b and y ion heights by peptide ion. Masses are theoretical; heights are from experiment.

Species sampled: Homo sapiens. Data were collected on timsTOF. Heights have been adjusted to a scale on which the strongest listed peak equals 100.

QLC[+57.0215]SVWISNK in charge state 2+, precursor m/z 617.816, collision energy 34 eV
348.188	55	y3
402.181	100	b3
461.272	90	y4
489.213	58	b4
647.351	76	y5
746.420	42	y6
833.452	44	y7
993.482	31	y8
1106.566	87	y9

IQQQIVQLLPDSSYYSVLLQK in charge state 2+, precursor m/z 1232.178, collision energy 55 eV
275.171	86	y2
370.208	52	b3
388.255	44	y3
611.351	78	b5
710.420	58	b6
838.478	62	b7
850.503	23	y7
951.562	75	b8
1064.646	53	b9
1100.599	100	y9
1399.710	25	y12

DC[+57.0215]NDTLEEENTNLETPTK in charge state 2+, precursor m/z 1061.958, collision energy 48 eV
276.065	85	b2
446.261	100	y4
505.135	51	b4
606.182	73	b5
719.266	89	b6
1017.521	32	y9
1146.564	39	y10
1275.606	12	y11

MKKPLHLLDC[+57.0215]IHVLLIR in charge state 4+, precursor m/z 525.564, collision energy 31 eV
401.287	76	y3
512.310	27	y8^2
514.371	94	y4
598.375	49	b5
613.440	79	y5
626.366	100	y10^2
750.498	64	y6
807.979	46	y13^2
863.583	39	y7

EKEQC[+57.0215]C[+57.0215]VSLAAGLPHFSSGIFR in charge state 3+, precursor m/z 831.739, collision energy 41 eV
258.145	4	b2
387.187	30	b3
475.746	46	y8^2
492.293	40	y4
515.246	21	b4
524.272	63	y9^2
579.325	10	y5
580.814	32	y10^2
603.268	37	b10^2
609.325	26	y11^2
638.787	25	b11^2
644.844	66	y12^2
666.357	100	y6
667.297	69	b12^2
675.277	11	b5
680.362	33	y13^2
780.420	37	y15^2
813.425	12	y7
835.307	16	b6
909.970	36	y17^2
914.429	42	b16^2
934.376	21	b7
950.484	52	y8
989.985	36	y18^2
1047.537	33	y9
1118.536	41	y20^2
1217.643	18	y11
1288.680	10	y12
1333.588	23	b12
1446.672	19	b13
1472.801	5	y14
1559.833	13	y15

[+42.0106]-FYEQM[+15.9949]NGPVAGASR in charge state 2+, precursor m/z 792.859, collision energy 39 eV
262.151	32	y2
333.188	12	y3
390.210	73	y4
461.247	62	y5
560.315	45	y6
657.368	55	y7
714.389	100	y8

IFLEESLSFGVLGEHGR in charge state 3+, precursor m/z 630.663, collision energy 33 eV
369.199	43	y3
486.257	69	y9^2
498.242	63	y4
529.773	49	y10^2
555.263	100	y5
629.831	77	y12^2
668.347	50	y6
694.352	34	y13^2
719.361	22	b6
758.873	68	y14^2
767.416	51	y7
815.415	34	y15^2
824.437	54	y8
919.477	34	b8
971.506	36	y9
1058.538	25	y10
1387.696	26	y13

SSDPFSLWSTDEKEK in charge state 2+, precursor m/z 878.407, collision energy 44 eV
276.155	79	y2
533.293	92	y4
534.219	10	b5
648.320	100	y5
734.336	74	b7
836.400	58	y7
920.415	66	b8
1022.479	46	y8
1222.595	59	y10
1480.659	9	b13